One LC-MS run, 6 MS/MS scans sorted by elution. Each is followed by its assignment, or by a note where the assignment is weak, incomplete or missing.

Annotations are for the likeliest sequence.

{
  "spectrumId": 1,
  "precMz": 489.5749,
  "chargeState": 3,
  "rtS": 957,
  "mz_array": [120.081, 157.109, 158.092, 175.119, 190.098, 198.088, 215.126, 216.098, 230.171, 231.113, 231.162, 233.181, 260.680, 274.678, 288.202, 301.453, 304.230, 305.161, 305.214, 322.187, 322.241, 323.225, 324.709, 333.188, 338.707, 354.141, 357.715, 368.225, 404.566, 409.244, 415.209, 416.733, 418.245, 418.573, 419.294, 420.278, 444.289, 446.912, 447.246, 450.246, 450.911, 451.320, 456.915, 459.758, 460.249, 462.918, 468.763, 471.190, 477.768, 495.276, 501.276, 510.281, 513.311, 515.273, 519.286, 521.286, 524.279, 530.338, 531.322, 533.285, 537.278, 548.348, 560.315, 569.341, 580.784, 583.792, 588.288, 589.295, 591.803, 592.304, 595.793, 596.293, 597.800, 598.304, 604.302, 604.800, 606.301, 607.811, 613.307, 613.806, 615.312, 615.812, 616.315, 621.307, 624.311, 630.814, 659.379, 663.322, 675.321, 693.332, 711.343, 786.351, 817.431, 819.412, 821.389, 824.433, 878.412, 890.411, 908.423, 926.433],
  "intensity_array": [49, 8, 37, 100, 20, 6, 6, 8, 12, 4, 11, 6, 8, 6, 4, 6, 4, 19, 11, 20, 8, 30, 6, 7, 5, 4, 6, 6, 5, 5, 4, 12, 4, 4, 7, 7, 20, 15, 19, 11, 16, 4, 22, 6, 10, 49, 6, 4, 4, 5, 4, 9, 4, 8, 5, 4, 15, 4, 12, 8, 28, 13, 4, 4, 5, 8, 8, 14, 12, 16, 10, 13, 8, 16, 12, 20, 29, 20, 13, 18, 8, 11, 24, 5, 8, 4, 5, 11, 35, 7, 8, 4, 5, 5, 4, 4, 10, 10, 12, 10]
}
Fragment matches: y1 at 175.119, y2 at 322.187, y3 at 450.246, y4 at 537.278, y5 at 624.311, b1 2+ at 231.162, b2 at 548.348, b2 2+ at 274.678, b3 2+ at 338.707, y1-H2O at 157.109, y1-NH3 at 158.092, y2-NH3 at 305.161, y5-H2O at 606.301, y6-H3PO4 at 693.332, y7-H3PO4 at 821.389, y8-H3PO4 at 908.423, b2-H2O at 530.338, b2-NH3 at 531.322, b3-NH3 at 659.379, b5-H3PO4 2+ at 416.733, b6-H3PO4 2+ at 460.249, b7-H3PO4 2+ at 524.279, precursor-H3PO4 3+ at 456.915, imm. F at 120.081, intact tag at 305.214
What it could be: {"[TMTpro]-RSQS[Phospho]SSQFR": "low", "[TMTpro]-RSQSS[Phospho]SQFR": "low"}
Positional isomers that this scan does not fully resolve.

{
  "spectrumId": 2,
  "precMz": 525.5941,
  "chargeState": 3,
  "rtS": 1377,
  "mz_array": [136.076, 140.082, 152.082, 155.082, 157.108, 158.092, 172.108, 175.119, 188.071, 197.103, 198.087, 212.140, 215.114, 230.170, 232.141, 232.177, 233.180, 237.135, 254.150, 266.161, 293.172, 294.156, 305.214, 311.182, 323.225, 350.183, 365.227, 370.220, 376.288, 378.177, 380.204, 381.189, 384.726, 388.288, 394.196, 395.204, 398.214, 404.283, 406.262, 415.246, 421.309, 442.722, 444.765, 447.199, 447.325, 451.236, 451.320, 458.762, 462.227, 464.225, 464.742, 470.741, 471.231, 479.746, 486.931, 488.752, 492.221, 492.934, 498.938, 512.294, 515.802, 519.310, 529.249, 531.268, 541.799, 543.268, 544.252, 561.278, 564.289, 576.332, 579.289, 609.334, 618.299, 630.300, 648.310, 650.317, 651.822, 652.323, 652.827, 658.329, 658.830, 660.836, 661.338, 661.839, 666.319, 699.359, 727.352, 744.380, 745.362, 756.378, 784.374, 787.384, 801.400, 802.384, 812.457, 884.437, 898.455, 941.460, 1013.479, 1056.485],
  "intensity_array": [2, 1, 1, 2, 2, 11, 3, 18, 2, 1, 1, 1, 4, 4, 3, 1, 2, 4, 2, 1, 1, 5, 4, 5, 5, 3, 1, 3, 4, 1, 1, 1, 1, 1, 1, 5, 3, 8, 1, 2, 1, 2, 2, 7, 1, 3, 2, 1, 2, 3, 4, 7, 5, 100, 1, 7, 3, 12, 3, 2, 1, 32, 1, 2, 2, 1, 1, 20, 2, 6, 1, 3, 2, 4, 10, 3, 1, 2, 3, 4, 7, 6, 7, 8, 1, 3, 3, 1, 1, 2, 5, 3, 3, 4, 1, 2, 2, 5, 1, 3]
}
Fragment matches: y1 at 175.119, y2 at 232.141, y3 at 395.204, b1 at 404.283, b2 at 519.310, b3 at 576.332, b5 2+ at 415.246, b6 2+ at 458.762, y1-H2O at 157.108, y1-NH3 at 158.092, y2-NH3 at 215.114, y3-NH3 at 378.177, y4-H3PO4 at 464.225, y5-H3PO4 at 561.278, y6-H3PO4 at 648.310, y8-H3PO4 2+ at 451.236, y9-H3PO4 2+ at 479.746, b5-NH3 at 812.457, b8-H3PO4 2+ at 541.799, a1 at 376.288, precursor-H3PO4 3+ at 492.934, GP internal at 155.082, GPR internal at 311.182, GPRS internal at 398.214, imm. Y at 136.076, intact tag at 305.214
What it could be: {"[TMTpro]-VDGPRSPS[Phospho]YGR": "moderate", "[TMTpro]-VDGPRS[Phospho]PSYGR": "very low"}
Positional isomers that this scan does not fully resolve.

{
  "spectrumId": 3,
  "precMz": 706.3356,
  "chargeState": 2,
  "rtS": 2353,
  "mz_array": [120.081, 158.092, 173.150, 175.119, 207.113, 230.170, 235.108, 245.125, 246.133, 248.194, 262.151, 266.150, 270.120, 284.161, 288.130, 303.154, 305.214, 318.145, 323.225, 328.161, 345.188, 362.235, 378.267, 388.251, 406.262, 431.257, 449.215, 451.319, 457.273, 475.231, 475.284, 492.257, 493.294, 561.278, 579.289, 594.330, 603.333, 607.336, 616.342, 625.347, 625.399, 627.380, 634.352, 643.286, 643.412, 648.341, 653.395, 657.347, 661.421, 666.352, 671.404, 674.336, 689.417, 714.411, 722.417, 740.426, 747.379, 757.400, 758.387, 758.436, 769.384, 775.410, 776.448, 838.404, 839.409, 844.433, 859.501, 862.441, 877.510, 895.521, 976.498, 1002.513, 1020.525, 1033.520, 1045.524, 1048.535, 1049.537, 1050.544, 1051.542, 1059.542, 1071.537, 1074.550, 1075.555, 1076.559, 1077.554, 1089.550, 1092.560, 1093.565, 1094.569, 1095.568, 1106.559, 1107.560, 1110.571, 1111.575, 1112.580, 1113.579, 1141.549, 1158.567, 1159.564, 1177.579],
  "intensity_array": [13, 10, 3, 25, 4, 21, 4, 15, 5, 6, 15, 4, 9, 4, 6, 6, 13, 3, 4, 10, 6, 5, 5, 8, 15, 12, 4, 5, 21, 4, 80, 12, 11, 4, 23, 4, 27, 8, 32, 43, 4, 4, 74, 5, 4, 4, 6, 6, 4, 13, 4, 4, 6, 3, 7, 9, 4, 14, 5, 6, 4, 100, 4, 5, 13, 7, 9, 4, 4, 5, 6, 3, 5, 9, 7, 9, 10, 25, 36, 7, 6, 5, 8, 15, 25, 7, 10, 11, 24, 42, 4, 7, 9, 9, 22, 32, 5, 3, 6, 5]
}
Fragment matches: y1 at 175.119, y2 at 262.151, y5 at 643.286, y7 at 839.409, b1 at 406.262, b4 at 769.384, y1-NH3 at 158.092, y2-NH3 at 245.125, y3-CH4SO at 345.188, y4-CH4SO at 492.257, y4-NH3 2+ at 270.120, y5-CH4SO at 579.289, y7-CH4SO at 775.410, b2-H3PO4 at 475.284, b4-H3PO4 at 671.404, b5-H3PO4 at 758.436, b5-H2O at 838.404, a1 at 378.267, precursor-H3PO4 2+ at 657.347, precursor-CH4SO 2+ at 674.336, imm. F at 120.081, intact tag at 305.214
What it could be: {"[TMTpro]-TS[Phospho]PVSFM[Oxidation]SR": "very high"}
Calculated mass: 1410.6539 Da

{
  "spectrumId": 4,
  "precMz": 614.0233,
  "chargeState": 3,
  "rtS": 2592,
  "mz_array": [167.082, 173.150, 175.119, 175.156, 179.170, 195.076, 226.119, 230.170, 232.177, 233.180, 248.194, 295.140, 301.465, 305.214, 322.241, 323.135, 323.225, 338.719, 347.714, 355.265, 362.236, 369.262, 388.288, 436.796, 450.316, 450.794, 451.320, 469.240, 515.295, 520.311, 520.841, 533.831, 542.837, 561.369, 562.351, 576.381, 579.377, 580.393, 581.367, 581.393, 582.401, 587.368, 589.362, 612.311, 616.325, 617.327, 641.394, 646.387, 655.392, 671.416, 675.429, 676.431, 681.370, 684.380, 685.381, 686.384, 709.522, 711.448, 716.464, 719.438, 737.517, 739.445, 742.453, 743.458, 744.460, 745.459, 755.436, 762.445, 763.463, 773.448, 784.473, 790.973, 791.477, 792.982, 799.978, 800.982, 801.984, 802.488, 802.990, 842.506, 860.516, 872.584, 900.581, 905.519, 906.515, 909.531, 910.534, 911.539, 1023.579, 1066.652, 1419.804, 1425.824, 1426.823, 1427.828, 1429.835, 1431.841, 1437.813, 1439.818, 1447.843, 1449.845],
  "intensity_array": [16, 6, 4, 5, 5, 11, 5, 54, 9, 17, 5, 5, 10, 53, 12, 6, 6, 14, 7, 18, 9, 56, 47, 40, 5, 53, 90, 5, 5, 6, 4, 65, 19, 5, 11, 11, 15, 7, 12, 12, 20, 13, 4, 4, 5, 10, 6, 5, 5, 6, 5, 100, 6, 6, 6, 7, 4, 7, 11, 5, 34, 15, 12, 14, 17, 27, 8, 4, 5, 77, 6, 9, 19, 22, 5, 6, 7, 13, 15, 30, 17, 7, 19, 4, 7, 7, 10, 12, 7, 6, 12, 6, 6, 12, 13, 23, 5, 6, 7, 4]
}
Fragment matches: y1 at 451.320, y2 at 579.377, y3 at 676.431, y3 2+ at 338.719, b1 at 737.517, b1 2+ at 369.262, b2 at 900.581, b2 2+ at 450.794, y2-H2O at 561.369, y2-NH3 at 562.351, y4-H3PO4 at 745.459, y5-H3PO4 at 842.506, b4-H3PO4 at 1066.652, b4-H3PO4 2+ at 533.831, b6-H3PO4 2+ at 646.387, a1 at 709.522, a2 at 872.584, precursor-H3PO4 3+ at 581.367, intact tag at 305.214
What it could be: {"[TMTpro]-K[TMTpro]YPS[Phospho]PQK[TMTpro]": "very high"}
Calculated mass: 1839.0477 Da

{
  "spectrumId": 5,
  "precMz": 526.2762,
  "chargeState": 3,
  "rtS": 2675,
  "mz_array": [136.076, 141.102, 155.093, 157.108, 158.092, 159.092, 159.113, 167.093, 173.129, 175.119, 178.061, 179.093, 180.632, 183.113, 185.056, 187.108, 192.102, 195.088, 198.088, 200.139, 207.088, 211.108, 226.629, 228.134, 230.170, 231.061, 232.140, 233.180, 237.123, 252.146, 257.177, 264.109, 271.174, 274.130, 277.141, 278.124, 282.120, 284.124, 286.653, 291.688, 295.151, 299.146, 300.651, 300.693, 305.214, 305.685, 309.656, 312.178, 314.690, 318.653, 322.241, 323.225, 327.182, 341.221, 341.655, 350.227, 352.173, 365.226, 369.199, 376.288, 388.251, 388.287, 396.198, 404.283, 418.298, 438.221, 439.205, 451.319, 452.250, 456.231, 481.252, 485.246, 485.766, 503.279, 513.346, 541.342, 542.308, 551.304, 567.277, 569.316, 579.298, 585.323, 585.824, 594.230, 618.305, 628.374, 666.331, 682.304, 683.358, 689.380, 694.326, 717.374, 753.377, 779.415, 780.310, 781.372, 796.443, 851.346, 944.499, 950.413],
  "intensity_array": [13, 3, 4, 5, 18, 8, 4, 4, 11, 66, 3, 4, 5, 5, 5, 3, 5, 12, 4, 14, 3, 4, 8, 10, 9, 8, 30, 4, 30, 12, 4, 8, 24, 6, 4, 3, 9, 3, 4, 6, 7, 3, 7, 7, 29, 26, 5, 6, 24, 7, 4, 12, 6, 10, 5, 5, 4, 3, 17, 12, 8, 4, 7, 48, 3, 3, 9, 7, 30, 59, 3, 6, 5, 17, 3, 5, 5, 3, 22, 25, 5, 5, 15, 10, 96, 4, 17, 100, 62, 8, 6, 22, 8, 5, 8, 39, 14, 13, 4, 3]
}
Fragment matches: y1 at 175.119, y2 at 312.178, y3 at 369.199, y4 at 456.231, y5 at 569.316, y6 at 683.358, y7 at 796.443, b1 at 452.250, b2 at 567.277, b3 at 682.304, b4 at 781.372, y1-H2O at 157.108, y1-NH3 at 158.092, y2-NH3 at 295.151, y3-NH3 at 352.173, y4-H2O at 438.221, y4-NH3 at 439.205, y5-H2O at 551.304, y6-NH3 at 666.331, y7-NH3 at 779.415, b2-CH4SO at 503.279, b3-CH4SO at 618.305, b4-CH4SO at 717.374, b6-CH4SO at 944.499, a4 at 753.377, SGH-H2O internal at 264.109, SGH internal at 282.120, intact tag at 305.214
What it could be: {"[TMTpro]-M[Oxidation]DDVINISGHR": "very high"}
Calculated mass: 1575.8000 Da

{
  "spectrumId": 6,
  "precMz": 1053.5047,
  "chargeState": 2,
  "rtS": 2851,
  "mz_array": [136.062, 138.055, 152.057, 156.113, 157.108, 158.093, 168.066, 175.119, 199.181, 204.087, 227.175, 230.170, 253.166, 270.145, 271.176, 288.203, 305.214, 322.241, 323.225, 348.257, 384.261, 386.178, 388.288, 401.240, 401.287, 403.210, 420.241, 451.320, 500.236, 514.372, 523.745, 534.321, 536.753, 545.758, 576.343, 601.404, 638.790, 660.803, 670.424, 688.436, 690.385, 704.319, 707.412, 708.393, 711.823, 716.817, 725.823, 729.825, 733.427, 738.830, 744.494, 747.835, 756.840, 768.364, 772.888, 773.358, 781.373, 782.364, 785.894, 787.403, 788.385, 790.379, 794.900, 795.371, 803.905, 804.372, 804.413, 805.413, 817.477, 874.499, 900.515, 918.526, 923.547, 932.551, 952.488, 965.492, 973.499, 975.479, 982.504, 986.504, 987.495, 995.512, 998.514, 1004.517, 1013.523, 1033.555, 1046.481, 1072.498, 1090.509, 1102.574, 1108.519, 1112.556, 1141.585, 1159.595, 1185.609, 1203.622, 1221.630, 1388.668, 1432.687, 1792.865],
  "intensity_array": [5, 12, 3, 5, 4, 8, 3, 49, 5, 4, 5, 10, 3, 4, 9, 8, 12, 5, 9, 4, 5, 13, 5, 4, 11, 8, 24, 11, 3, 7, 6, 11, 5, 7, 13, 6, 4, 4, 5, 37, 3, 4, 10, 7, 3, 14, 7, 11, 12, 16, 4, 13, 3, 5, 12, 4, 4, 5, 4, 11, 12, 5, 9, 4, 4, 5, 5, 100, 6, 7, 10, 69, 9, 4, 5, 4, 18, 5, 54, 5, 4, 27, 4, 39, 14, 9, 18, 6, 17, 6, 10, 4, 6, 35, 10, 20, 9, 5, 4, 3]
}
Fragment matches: y1 at 175.119, y2 at 288.203, y3 at 401.287, y4 at 514.372, y5 at 601.404, y6 at 688.436, y7 at 817.477, y8 at 918.526, y9 at 1033.555, b1 at 420.241, b2 at 576.343, b4 at 690.385, b5 at 805.413, y1-H2O at 157.108, y1-NH3 at 158.093, y2-NH3 at 271.176, y3-NH3 at 384.261, y6-H2O at 670.424, y8-H2O at 900.515, y10-H3PO4 at 1102.574, y11-H3PO4 at 1203.622, y14-H3PO4 at 1432.687, y14-H2O 2+ at 756.840, y15-H3PO4 2+ at 794.900, b5-H2O at 787.403, b5-NH3 at 788.385, b7-H3PO4 at 975.479, b8-H3PO4 at 1090.509, b8-H3PO4 2+ at 545.758, b10-H3PO4 2+ at 660.803, b11-H3PO4 2+ at 704.319, b12-H3PO4 2+ at 747.835, b13-H3PO4 2+ at 804.372, precursor-H3PO4 2+ at 1004.517, II-CO internal at 199.181, II internal at 227.175, RGGD internal at 386.178, SSII internal at 401.240, intact tag at 305.214
What it could be: {"[TMTpro]-DRGGDTS[Phospho]DTESSIIIR": "high"}
Calculated mass: 2104.9962 Da

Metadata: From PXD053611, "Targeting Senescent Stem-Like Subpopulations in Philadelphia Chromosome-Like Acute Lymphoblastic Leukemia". The sample was prepared from Mus musculus. Recorded for this sample: run type: fraction series; material: leukemia cells from xenograft; health: CRLF2-rearranged Ph-like B-cell acute lymphoblastic leukemia; treatment: ruxolitinib in vivo; extract: TiO2 phosphopeptide enrichment; mixed channels: ruxolitinib 0, 3, 7, 28, 56 days in two xenograft models; fraction: 16. The peptides result from digestion with trypsin. For these measurements the instrument was Q Exactive HF and fragmentation was done by HCD.